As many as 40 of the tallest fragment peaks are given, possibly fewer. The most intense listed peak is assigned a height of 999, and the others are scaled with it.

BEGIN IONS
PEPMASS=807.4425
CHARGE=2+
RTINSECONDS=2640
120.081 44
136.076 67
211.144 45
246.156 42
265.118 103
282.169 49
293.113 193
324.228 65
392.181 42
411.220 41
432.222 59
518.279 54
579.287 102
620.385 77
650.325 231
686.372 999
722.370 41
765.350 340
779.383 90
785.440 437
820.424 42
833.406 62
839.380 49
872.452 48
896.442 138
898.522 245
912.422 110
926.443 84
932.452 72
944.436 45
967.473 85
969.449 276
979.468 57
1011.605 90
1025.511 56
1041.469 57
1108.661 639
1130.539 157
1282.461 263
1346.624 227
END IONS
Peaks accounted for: immonium Y = 136.076, internal-PL = 211.144, a2 = 265.118, b2 = 293.113, internal-PLI = 324.228, b3 = 392.181, internal-PALE = 411.220, y4 = 518.279, y6 = 686.372, y7 = 785.440, y8 = 898.522, y9 = 1011.605, y10 = 1108.661
What it could be: {"YEVNPLIVPALEEK": "99%"}
Mods: none; Chemical formula: C75H120N16O23; Precursor mass error: -0.5 ppm; Share of listed intensity explained: 51%; Cleavages seen: 8 of 13; Measured neutral mass: 1612.870 Da

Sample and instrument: Species sampled: Polytomella sp. SAG 198.80. Experimental condition: strain: SAG 198.80; material: cells; medium: HBP medium with butyrate (1 gC/L); time: exponential growth phase. Proteolytic enzyme: trypsin. The data come from Q Exactive HF.